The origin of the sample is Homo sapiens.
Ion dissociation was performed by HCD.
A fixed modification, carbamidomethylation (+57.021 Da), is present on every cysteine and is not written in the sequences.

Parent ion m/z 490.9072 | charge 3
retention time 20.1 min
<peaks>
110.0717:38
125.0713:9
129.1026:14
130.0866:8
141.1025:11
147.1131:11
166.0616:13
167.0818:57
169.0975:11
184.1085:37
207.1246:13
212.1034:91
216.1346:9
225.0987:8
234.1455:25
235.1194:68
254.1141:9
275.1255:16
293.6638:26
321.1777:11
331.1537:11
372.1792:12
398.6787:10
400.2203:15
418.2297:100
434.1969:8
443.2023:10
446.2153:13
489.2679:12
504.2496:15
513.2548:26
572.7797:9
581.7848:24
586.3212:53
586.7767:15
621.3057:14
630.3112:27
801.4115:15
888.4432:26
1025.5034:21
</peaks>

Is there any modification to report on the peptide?
No modification to report.

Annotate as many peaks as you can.
147.11: y1+ +K, 234.15: y2+ +S, 321.18: y3+ +S, 418.23: y4+ +P, 489.27: y5+ +A, 586.32: y6+ +P, 293.66: y6++, 801.41: y9+ +GSA, 888.44: y10+ +S, 1025.50: y11+ +H, 513.25: y11++, 581.78: y12++ +H, 630.31: y13++ +P, 212.10: b2+ +PN, 446.22: b4+ +PH, 443.20: b9++, 129.10: y1-H2O+, 130.09: y1-NH3+, 216.13: y2-H2O+, 400.22: y4-H2O+, 504.25: y11-H2O++, 572.78: y12-H2O++, 621.31: y13-H2O++, 398.68: b8-H2O++, 434.20: b9-H2O++, 184.11: a2+, 141.10: int AP-CO, 169.10: int AP, 207.12: int PH-CO, 225.10: int HS, 235.12: int PH, 275.13: int HH, 372.18: int PHH, 110.07: immonium H

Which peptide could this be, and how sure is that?
  PNPHHSGSAPAPSSK, 0.99